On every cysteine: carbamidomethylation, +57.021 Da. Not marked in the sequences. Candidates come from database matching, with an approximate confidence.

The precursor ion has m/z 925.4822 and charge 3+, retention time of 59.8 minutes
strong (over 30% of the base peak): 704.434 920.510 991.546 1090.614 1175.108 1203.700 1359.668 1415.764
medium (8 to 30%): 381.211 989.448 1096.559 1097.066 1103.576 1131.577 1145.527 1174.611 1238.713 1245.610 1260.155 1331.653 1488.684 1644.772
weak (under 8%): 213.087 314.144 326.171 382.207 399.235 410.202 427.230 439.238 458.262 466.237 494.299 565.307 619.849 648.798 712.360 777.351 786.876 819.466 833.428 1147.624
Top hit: AGQGIGVGQELVNNPDLVATDPIISFK + a sodium ion in place of a proton (+21.982 Da) (site open)
How sure: fairly high
Marked peaks: [(213.087, "internal-PD"), (314.144, "b4"), (326.171, "internal-PDL"), (381.211, "y3"), (399.235, "a5"), (410.202, "b5-17"), (427.230, "b5"), (466.237, "b6-18"), (494.299, "y4"), (565.307, "b7-18"), (704.434, "y6"), (819.466, "y7"), (920.510, "y8"), (991.546, "y9"), (1090.614, "y10"), (1096.559, "y20(2+)"), (1097.066, "y20(2+) isotope"), (1103.576, "a12"), (1131.577, "b12"), (1174.611, "y22(2+)"), (1175.108, "y22(2+) isotope"), (1203.700, "y11"), (1245.610, "b13"), (1359.668, "b14"), (1415.764, "y13")]

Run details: The digestion used trypsin. Instrument used: Q Exactive.